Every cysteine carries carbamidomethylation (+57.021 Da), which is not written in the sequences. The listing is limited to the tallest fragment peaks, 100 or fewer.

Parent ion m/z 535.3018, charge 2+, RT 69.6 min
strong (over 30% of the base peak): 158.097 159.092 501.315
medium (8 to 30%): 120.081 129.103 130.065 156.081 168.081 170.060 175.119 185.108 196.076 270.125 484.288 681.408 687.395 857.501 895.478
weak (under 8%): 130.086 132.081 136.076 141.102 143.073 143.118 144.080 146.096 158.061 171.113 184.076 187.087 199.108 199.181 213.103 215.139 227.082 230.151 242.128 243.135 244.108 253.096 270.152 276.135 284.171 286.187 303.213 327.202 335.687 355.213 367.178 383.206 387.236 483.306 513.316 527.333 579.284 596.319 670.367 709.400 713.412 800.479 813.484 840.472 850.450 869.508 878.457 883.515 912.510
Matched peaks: {"y1 +R": 175.119, "y2 +K": 303.213, "y4 +PT": 501.315, "y5 +W": 687.395, "y6 +I": 800.479, "y7 +G": 857.501, "b1 +(+26)-W": 213.103, "b2 +G": 270.125, "b3 +I": 383.206, "b7": 895.478, "y2-NH3": 286.187, "y3-NH3": 387.236, "y4-H2O": 483.306, "y4-NH3": 484.288, "y5-NH3": 670.367, "y5-NH3++": 335.687, "y7-NH3": 840.472, "b7-NH3": 878.457, "a1": 185.108, "a2": 242.128, "a3": 355.213, "int. GI-CO": 143.118, "int. GI": 171.113, "int. PT": 199.108, "int. TK": 230.151, "int. PTK": 327.202, "imm W": 159.092}
Top candidate: (+26)-WGIWPTKR (confidence 0.85)
PTMs: an acetaldehyde adduct on the N-terminus | Error: +2.0 ppm | Explained intensity: 49% | Protein match: Outer membrane protein beta-barrel domain-containing protein (TDE_2508, Q73JV3) | Observed mass: 1068.589 Da | Residues the ladder does not order: P5-T6

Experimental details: The analysed material came from Treponema denticola ATCC 35405. Sample conditions: strain: ATCC 35405. Digestion was done with trypsin. The peptide ions were fragmented by HCD; the mass spectrometer was Q Exactive.